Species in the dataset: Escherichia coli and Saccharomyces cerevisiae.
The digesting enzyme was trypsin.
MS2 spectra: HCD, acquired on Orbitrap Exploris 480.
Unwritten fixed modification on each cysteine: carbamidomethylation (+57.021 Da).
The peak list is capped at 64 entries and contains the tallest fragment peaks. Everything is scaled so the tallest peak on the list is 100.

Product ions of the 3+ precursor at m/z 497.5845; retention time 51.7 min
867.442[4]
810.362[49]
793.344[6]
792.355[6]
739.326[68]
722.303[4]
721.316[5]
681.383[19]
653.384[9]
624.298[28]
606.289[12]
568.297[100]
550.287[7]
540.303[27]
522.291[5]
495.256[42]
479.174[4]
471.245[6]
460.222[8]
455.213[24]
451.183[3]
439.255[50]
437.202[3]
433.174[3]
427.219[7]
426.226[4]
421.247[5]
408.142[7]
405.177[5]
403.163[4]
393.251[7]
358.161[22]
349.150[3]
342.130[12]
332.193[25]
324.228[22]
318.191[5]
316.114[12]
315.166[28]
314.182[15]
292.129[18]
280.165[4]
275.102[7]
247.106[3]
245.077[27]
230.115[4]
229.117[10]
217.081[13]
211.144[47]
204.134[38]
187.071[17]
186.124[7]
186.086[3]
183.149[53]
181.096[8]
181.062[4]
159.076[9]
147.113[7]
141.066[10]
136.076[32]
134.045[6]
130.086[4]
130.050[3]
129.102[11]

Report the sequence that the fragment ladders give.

Precursor record: m/z 497.5845 | charge 3+ | neutral mass 1489.732 Da.

y series, reading in from the C-terminus, initial value water plus a proton (19.018):
y1 147.113: +128.095 = K
y2 204.134: +57.021 = G
y3 332.193: +128.059 = Q
y4 495.256: +163.063 = Y
y5 624.298: +129.042 = E
y6 739.326: +115.028 = D
y7 810.362: +71.036 = A
From: last y ion; to: whole peptide (MH+); difference: 680.38 = a gap, left open

b series (read from the N-terminus; start 1.007, a proton):
b2 211.144: +210.137 = possibly L/I + P (order not shown)
b3 324.228: +113.084 = L/I
b4 439.255: +115.027 = D
b5 568.297: +129.042 = E
b6 681.383: +113.086 = L/I
b8 867.442: +186.059 = possibly A + D, or E + G (order not shown)

That gives {210.137}LDELADEYQGK; these steps do not settle the rest. Mass does not tell L from I, so L stands for either.

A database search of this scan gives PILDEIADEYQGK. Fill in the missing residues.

210.137: PI, 210.137 by calculation
The whole peptide comes to 1489.730 Da, against 1489.732 measured.

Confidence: high
Peak annotations:
b5	568.297
y6	739.326
a2	183.149
b4	439.255
y7	810.362
b2	211.144
y4	495.256
y2	204.134
imm Y	136.076
y3-NH3	315.166
y5	624.298
DE internal	245.077
a5	540.303
y3	332.193
b3	324.228
LDE internal	358.161
b6	681.383
YQ internal	292.129
AD internal	187.071
y3-H2O	314.182
DE-CO internal	217.081
y5-H2O	606.289
ADE internal	316.114
y1-H2O	129.102
LD internal	229.117
AD-CO internal	159.076
a6	653.384
DEY internal	408.142
b5-H2O	550.287
y2-H2O	186.124
y1	147.113
ILDE internal	471.245
y7-H2O	792.355
b4-H2O	421.247
y6-H2O	721.316
y6-NH3	722.303
y1-NH3	130.086
ADEY internal	479.174
b8	867.442
QG internal	186.086
YQG internal	349.150